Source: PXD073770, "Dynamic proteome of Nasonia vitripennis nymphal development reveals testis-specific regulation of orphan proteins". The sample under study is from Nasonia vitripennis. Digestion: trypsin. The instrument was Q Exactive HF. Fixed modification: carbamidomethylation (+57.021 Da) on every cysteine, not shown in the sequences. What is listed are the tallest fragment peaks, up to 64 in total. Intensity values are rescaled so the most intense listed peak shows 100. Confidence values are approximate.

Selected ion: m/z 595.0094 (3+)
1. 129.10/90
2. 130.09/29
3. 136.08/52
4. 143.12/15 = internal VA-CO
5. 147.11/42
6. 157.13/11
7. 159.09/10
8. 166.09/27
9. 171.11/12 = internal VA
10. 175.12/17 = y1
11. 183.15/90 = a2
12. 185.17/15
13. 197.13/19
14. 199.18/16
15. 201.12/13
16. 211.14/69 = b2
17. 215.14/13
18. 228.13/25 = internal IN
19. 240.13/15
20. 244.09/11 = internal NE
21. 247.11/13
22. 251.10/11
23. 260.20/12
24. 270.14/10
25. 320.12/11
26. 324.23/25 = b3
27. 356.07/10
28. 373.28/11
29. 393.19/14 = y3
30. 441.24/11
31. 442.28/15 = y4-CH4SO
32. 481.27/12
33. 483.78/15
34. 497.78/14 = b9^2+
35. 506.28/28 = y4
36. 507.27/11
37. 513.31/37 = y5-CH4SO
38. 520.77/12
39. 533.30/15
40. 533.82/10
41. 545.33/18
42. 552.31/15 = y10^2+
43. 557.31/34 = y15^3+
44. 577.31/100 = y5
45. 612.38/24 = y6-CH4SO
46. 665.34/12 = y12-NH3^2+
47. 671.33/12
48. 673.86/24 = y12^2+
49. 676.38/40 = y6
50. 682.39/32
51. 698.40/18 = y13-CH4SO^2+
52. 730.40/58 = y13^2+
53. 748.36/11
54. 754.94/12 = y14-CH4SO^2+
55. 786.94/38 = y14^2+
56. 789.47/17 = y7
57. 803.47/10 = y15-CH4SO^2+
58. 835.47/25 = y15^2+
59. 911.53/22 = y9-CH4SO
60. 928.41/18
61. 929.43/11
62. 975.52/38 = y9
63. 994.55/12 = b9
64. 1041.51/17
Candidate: LPIINEKGELVALM(ox)AR (confidence 99%)
Modified residues: oxidation on M14 | Precursor error: -0.5 ppm | Protein match: Inosine-5'-monophosphate dehydrogenase (A0A7M7T9R4) | Protein positions: 215-230 | Taxon: Nasonia vitripennis | Observed mass: 1782.006 Da | Residues the ladder does not order: N5-E6, G8-E9, M14-A15